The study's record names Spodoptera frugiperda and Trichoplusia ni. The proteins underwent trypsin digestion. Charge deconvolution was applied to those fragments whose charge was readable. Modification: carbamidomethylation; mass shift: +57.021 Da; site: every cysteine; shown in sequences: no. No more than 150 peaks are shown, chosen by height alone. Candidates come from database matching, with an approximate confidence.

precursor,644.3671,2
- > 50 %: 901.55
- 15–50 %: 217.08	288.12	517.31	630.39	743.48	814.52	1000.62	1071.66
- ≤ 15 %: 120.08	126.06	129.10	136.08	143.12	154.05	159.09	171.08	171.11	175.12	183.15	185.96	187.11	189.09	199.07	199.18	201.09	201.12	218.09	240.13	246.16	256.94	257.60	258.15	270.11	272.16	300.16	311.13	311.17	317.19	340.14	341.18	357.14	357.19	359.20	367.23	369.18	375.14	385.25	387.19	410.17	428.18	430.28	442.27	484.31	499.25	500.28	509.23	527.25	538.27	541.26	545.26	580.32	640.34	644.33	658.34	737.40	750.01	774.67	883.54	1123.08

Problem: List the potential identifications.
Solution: SEAVSALLSLAAR (prob. 99%)

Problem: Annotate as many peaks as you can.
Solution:
| m/z | ion |
|---|---|
| 175.12 | y(1) |
| 246.16 | y(2) |
| 317.19 | y(3) |
| 430.28 | y(4) |
| 517.31 | y(5) |
| 630.39 | y(6) |
| 743.48 | y(7) |
| 814.52 | y(8) |
| 901.55 | y(9) |
| 1000.62 | y(10) |
| 1071.66 | y(11) |
| 217.08 | b(2) |
| 288.12 | b(3) |
| 387.19 | b(4) |
| 545.26 | b(6) |
| 658.34 | b(7) |
| 883.54 | y(9)-H2O |
| 199.07 | b(2)-H2O |
| 270.11 | b(3)-H2O |
| 369.18 | b(4)-H2O |
| 527.25 | b(6)-H2O |
| 640.34 | b(7)-H2O |
| 189.09 | a(2) |
| 359.20 | a(4) |
| 143.12 | AV-CO internal |
| 171.11 | AV internal |
| 187.11 | VS internal |
| 201.09 | EA internal |
| 201.12 | LS internal |
| 240.13 | AVS-H2O internal |
| 258.15 | AVS internal |
| 272.16 | SAL internal |
| 385.25 | SALL internal |
| 218.09 | b(2) isotope |